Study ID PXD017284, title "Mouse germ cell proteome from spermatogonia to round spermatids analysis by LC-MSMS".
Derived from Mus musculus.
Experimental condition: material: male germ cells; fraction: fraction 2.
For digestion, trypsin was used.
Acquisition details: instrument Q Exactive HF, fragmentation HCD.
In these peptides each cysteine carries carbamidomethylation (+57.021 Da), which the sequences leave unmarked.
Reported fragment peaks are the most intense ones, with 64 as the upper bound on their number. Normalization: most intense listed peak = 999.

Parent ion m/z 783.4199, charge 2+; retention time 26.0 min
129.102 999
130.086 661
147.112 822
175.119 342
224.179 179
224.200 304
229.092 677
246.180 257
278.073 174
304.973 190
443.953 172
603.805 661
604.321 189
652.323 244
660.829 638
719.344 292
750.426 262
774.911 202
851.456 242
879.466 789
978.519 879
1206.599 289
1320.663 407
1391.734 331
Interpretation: RLHTLEEVNNNVK (prob. 0.99)
Modified residues: none
Calculated mass: 1564.8322 Da
Mass error: -4.4 ppm
Matched intensity: 80%
Bonds covered: 6 of 12
Protein match: ADP-ribosylation factor-binding protein GGA3 (Gga3, Q8BMI3)
Species: Mus musculus
Measured neutral mass: 1564.825 Da
Order not shown by the fragments: R1-E6
Matched peaks: y1-H2O at 129.102; y1-NH3 at 130.086; y1 at 147.112; internal-NN at 229.092; y2 at 246.180; b10++ at 603.805; b11-NH3++ at 652.323; b11++ at 660.829; b6 at 750.426; precursor-NH3++ at 774.911; b7 at 879.466; b8 at 978.519; b10 at 1206.599; b11 at 1320.663; y12-H2O at 1391.734